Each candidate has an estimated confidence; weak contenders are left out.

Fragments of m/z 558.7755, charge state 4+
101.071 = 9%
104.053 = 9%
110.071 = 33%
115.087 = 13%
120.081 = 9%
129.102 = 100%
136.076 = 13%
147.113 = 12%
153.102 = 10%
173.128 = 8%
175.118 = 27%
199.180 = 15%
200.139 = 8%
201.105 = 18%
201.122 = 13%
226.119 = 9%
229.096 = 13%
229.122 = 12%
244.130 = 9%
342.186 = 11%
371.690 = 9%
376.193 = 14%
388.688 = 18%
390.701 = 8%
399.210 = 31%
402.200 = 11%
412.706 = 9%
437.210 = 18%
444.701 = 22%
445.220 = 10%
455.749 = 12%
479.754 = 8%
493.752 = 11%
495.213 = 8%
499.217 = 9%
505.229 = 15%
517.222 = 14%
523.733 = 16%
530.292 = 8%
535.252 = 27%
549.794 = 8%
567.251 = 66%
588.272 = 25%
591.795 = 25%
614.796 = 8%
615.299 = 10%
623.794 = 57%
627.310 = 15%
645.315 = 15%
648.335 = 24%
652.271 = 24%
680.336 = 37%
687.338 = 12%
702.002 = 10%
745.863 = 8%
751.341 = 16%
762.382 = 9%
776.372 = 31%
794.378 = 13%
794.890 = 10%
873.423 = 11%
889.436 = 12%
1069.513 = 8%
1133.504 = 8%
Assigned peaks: {"175.118": "y1", "376.193": "y4", "505.229": "y5", "652.271": "y6", "751.341": "y7", "444.701": "y8++", "495.213": "y9++", "523.733": "y10++", "1133.504": "y11", "567.251": "y11++", "623.794": "y12++", "680.336": "y13++", "745.863": "y14++", "794.378": "y15++", "702.002": "y20+++", "402.200": "b4", "530.292": "b5", "645.315": "b6", "371.690": "b7++", "873.423": "b8", "437.210": "b8++", "493.752": "b9++", "588.272": "y6-CH4SO", "687.338": "y7-CH4SO", "412.706": "y8-CH4SO++", "1069.513": "y11-CH4SO", "535.252": "y11-CH4SO++", "591.795": "y12-CH4SO++", "614.796": "y12-H2O++", "648.335": "y13-CH4SO++", "762.382": "y15-CH4SO++", "627.310": "b6-H2O", "173.128": "LS-CO internal", "201.105": "PM-CO internal", "201.122": "LS internal", "229.096": "PM internal", "244.130": "DK internal", "342.186": "PML internal", "104.053": "immonium M", "110.071": "immonium H", "615.299": "y12-H2O++ iso1", "794.890": "y15++ iso1"}
Best candidate: KSADKDPMLLSGTHVM(ox)EGSGR
Estimated confidence: very high, 99%
Modifications: oxidation on M16; Theoretical neutral mass: 2231.0675 Da; Backbone bonds with an ion: 16 of 20; Measured neutral mass: 2231.073 Da

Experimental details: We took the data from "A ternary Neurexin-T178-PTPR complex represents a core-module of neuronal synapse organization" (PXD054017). The study covers Mus musculus and Rattus norvegicus. The sample: material: brain membrane fraction; treatment: none (input membranes); method: Q Exactive HF-X, HCD top25. Protein digestion was performed with trypsin. Fragmentation mode: HCD.